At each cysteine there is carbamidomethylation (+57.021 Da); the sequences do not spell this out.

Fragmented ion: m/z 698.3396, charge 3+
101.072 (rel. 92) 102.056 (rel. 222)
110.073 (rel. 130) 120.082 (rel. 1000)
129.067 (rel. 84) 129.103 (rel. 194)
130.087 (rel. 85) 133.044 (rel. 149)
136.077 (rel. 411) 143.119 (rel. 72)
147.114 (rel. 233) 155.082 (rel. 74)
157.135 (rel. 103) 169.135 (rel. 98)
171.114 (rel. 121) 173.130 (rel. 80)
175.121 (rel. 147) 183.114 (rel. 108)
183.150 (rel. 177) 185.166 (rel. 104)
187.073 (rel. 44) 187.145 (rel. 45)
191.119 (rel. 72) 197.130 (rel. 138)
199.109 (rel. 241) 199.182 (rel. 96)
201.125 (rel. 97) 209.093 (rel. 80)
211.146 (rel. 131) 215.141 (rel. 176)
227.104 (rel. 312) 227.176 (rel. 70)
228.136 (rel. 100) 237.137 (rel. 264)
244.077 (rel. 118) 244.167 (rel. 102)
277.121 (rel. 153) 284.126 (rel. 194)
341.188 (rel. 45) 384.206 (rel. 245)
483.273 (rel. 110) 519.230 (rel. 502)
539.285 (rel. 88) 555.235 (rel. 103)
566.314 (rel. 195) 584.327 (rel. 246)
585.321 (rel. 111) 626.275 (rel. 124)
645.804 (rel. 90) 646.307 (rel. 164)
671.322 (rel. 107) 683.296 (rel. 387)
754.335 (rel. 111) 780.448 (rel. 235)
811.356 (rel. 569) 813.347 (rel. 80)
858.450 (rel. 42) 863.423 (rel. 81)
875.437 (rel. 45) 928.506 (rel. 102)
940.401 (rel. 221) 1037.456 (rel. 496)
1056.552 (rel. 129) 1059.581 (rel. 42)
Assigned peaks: y1 +R 175.121; y4 +CYG 555.235; y5 +A 626.275; y6 +G 683.296; y7 +A 754.335; y8 +G 811.356; y9 +E 940.401; y10 +P 1037.456; y10 2+ 519.230; b2 +VH 237.137; b3 +F 384.206; b4 +V 483.273; b5 +T 584.327; b6 2+ +P 341.188; b7 +V 780.448; b9 +FQ(deam) 1056.552; b5-H2O 566.314; GA-CO internal 101.072; GA internal 129.067; PV-CO internal 169.135; TP-CO internal 171.114; VT-CO internal 173.130; VT-H2O internal 183.114; EG internal 187.073; PV internal 197.130; TP internal 199.109; VT internal 201.125; Q(deam)P internal 227.104; FQ(deam) internal 277.121; PEG internal 284.126; imm. E 102.056; imm. H 110.073; imm. F 120.082; imm. C(cam) 133.044; imm. Y 136.077
Shortlist: {"VHFVTPVFQ(deam)PEGAGACYGR": "confident"}
Modifications: deamidation on Q9 | Formula: C95H137N25O27S | Theoretical neutral mass: 2091.9836 Da | Precursor error: +6.4 ppm | Backbone bonds with an ion: 14 of 18 | Protein match: Arylsulfatase L (ARSL, P51690) | Position in protein: 477-495 | Organism: Homo sapiens

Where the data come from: The sample was taken from Homo sapiens. Experimental condition: method: Q Exactive, LC-MS/MS. Proteolytic enzyme: trypsin. Which fragmentation method? HCD.